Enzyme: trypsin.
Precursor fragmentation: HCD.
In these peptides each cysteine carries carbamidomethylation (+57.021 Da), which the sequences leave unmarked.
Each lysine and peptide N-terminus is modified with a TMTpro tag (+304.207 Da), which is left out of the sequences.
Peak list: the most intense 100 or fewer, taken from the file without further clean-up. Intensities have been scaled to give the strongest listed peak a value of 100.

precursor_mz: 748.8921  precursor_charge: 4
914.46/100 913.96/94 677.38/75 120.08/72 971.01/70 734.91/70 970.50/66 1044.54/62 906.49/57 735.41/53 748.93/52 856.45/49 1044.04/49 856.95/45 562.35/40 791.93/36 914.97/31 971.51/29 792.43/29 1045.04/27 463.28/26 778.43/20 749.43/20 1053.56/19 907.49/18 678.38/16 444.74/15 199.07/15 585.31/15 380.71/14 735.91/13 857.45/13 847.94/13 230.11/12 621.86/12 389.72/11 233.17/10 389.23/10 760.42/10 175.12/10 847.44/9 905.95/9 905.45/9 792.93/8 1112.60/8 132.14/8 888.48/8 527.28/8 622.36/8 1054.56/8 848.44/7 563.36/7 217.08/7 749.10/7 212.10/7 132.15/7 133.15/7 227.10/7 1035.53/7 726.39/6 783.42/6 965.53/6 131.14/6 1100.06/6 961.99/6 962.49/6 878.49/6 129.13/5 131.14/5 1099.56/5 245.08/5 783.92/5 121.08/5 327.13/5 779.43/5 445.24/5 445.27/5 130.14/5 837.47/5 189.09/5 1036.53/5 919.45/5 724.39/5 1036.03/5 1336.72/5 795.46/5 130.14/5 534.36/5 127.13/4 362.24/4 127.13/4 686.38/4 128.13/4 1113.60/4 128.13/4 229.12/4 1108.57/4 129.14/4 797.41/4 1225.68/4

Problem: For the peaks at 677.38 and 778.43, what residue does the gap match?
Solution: They sit 101.05 apart, and that matches threonine (T) (residue mass 101.05).

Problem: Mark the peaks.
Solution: {"175.12": "y(1) +R", "585.31": "y(5)", "621.86": "y(10)^2+", "686.38": "y(11)^2+ +E", "734.91": "y(12)^2+ +P", "791.93": "y(13)^2+ +N", "856.45": "y(14)^2+ +E", "913.96": "y(15)^2+ +D", "970.50": "y(16)^2+ +I", "1044.04": "y(17)^2+ +F", "362.24": "b(1) +G", "463.28": "b(2) +T", "562.35": "b(3) +V", "677.38": "b(4) +D", "778.43": "b(5) +T", "906.49": "b(6) +Q", "1053.56": "b(7) +F", "724.39": "y(6)-17", "837.47": "y(7)-17", "965.53": "y(8)-17", "1112.60": "y(9)-17", "1225.68": "y(10)-17", "726.39": "y(12)-17^2+", "783.42": "y(13)-17^2+", "847.44": "y(14)-18^2+", "847.94": "y(14)-17^2+", "905.45": "y(15)-17^2+", "961.99": "y(16)-17^2+", "1099.56": "y(18)-17^2+", "445.27": "b(2)-18", "760.42": "b(5)-18", "888.48": "b(6)-18", "534.36": "a(3)", "878.49": "a(6)", "189.09": "internal-DT-28", "199.07": "internal-DT-18", "212.10": "internal-NP", "217.08": "internal-DT", "227.10": "internal-PE", "229.12": "internal-ID", "230.11": "internal-TQ", "245.08": "internal-DE", "120.08": "imm(F)", "127.13": "reporter ion", "127.13": "reporter ion", "128.13": "reporter ion", "128.13": "reporter ion", "129.13": "reporter ion", "129.14": "reporter ion", "130.14": "reporter ion", "130.14": "reporter ion", "131.14": "reporter ion", "131.14": "reporter ion", "132.14": "reporter ion", "132.15": "reporter ion", "133.15": "reporter ion", "121.08": "imm(F) iso1", "563.36": "b(3) iso1", "622.36": "y(10)^2+ iso1", "678.38": "b(4) iso1", "735.41": "y(12)^2+ iso1", "735.91": "y(12)^2+ iso2", "779.43": "b(5) iso1", "783.92": "y(13)-17^2+ iso1", "792.43": "y(13)^2+ iso1", "792.93": "y(13)^2+ iso2", "848.44": "y(14)-17^2+ iso1", "856.95": "y(14)^2+ iso1", "857.45": "y(14)^2+ iso2", "905.95": "y(15)-17^2+ iso1", "907.49": "b(6) iso1", "914.46": "y(15)^2+ iso1", "914.97": "y(15)^2+ iso2", "962.49": "y(16)-17^2+ iso1", "971.01": "y(16)^2+ iso1", "971.51": "y(16)^2+ iso2", "1044.54": "y(17)^2+ iso1", "1045.04": "y(17)^2+ iso2", "1054.56": "b(7) iso1", "1100.06": "y(18)-17^2+ iso1", "1113.60": "y(9)-17 iso1"}

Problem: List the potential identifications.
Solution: GTVDTQFIDENPELFQLRPAQNR, probability 99%

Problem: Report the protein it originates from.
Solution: Pyruvate carboxylase, mitochondrial (Pc, Q05920), residues 474 to 496 (other genes whose proteins hold it: 1).

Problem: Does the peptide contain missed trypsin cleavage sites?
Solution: None present.